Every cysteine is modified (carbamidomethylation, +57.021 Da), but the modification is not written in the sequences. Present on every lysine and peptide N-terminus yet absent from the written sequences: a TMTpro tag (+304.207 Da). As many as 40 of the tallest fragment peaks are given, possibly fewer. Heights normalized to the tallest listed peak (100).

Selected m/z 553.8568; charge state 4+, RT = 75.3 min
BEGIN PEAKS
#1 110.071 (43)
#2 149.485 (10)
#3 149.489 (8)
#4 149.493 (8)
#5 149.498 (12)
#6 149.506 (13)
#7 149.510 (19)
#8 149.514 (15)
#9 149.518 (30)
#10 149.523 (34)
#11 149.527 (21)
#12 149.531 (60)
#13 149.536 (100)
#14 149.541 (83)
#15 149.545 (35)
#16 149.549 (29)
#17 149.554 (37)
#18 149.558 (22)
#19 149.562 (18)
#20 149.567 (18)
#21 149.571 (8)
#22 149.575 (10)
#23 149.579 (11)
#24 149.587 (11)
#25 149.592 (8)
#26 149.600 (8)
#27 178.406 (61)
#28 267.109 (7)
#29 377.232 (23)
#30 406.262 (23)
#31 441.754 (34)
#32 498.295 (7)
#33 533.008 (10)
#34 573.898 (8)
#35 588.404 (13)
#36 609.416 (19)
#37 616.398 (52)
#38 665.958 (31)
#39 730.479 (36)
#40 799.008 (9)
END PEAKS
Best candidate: TPLHEIALSIKLLR
Estimated confidence: 0.90
Chemical formula: C90[13C]14H180N22[15N]4O25
Calculated monoisotopic mass: 2211.3964 Da
Precursor mass error: +0.8 ppm
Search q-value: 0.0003
Source protein: ATP-dependent RNA helicase A (DHX9, Q08211)
Location: 796-809
Organism: Homo sapiens
Residues whose order the peaks leave open: P2-L3, L8-R14
What each peak is:
- b3, 616.398
- imm. H, 110.071
- y10++, 730.479
- b5++, 441.754
- y9++, 665.958
- b4++, 377.232
- b1, 406.262
- y8++, 609.416
- a3, 588.404
- y11+++, 533.008
- y11++, 799.008
- y7++, 573.898
- b6++, 498.295

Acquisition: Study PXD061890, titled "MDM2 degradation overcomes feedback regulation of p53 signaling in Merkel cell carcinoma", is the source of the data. The sample is from Homo sapiens. Peptides were generated by digestion with trypsin. MS2 spectra: HCD, acquired on Orbitrap Fusion Lumos.